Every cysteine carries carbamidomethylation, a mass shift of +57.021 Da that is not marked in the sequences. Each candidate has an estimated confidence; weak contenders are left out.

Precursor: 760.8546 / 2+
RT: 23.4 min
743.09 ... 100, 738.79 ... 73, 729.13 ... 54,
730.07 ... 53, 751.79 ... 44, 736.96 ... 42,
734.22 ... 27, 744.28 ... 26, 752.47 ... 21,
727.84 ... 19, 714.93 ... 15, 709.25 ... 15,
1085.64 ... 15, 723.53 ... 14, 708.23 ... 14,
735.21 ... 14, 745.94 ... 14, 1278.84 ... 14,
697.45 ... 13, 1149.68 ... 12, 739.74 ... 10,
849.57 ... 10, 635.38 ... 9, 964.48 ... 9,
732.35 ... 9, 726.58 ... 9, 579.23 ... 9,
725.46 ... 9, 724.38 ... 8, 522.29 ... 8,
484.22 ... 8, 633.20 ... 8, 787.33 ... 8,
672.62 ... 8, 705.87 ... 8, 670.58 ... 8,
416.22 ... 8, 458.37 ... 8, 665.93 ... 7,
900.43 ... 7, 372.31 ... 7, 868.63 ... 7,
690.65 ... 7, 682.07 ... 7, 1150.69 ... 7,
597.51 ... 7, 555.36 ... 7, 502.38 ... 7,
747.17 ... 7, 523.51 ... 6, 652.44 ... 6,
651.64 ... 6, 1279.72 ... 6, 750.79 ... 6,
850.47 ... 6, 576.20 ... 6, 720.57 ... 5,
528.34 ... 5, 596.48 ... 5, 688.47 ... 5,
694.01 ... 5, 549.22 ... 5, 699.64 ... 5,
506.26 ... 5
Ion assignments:
b3 372.31
a4 458.37
y4 522.29
y5 635.38
precursor-H2O 2+ 751.79
b7 787.33
y7 849.57
y7 13C 850.47
b8-H2O 868.63
y8 964.48
y10 1149.68
y10 13C 1150.69
y11 1278.84
y11 13C 1279.72
Leading candidate: NKENADDVIAEM(+15.99)R (0.99)
Elemental formula: C60H101N19O25S; Monoisotopic mass: 1519.6937 Da; Precursor mass error: +0.6 ppm; Explained intensity: 17%; Backbone bonds with an ion: 7 of 12; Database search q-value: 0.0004; Species: Staphylococcus aureus; Order not shown by the fragments: N1-K2, N4-A5, A10-R13

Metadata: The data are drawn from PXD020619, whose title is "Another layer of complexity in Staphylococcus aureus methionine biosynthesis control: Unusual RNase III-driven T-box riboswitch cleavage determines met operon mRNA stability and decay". Sample: Staphylococcus aureus subsp. aureus str. Newman. The sample: strain: Newman; material: cells; medium: chemically defined medium without methionine; treatment: methionine addition after methionine deprivation; dose: 10 mM methionine; time: 240 min after methionine addition; method: Orbitrap Elite, label-free. Cleavage enzyme: trypsin. Fragmentation was done with CID. MS2 resolution: low (0.5 m/z tolerance).